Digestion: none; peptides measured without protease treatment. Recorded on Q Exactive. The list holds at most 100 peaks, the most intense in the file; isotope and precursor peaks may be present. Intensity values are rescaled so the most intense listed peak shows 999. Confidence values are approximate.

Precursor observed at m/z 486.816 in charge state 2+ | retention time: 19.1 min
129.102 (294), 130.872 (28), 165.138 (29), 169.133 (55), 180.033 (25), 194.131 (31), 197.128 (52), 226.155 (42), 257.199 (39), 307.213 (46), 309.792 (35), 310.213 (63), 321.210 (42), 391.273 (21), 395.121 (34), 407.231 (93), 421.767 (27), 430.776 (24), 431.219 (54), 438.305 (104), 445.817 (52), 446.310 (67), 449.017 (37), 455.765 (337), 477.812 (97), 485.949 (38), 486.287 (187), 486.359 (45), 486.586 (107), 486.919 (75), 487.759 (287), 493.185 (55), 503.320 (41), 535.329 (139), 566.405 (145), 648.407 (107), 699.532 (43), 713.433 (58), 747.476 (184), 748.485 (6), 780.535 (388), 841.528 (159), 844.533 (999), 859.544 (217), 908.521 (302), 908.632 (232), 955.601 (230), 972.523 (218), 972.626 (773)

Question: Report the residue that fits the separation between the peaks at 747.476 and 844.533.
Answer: A residue mass of 97.053, that of proline (P), matches the observed gap of 97.057.

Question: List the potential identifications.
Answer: KPVIKKM[Oxidation]L 0.99

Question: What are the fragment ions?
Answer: b2 = 226.155 | b3-H2O = 307.213 | internal-PVI = 310.213 | y3 = 407.231 | b4 = 438.305 | p-H2O 2+ = 477.812 | y4 = 535.329 | b5 = 566.405 | y5 = 648.407 | internal-PVIKKM[Oxidation] = 713.433 | y6 = 747.476 | y6 13C = 748.485 | y7-CH4SO = 780.535 | b7 = 841.528 | y7 = 844.533 | p = 972.626

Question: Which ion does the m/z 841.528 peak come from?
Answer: The ion b7 gives the peak at m/z 841.528; it corresponds to the first 7 residues (KPVIKKM), charge 1+.

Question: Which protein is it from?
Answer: Sentrin-specific protease 6 (SENP6, Q9GZR1), residues 821 to 828.

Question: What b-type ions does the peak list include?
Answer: b2, b4, b5 and b7.

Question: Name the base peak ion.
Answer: Peak m/z 844.533 -> y7: the last 7 residues (PVIKKML), charge 1+.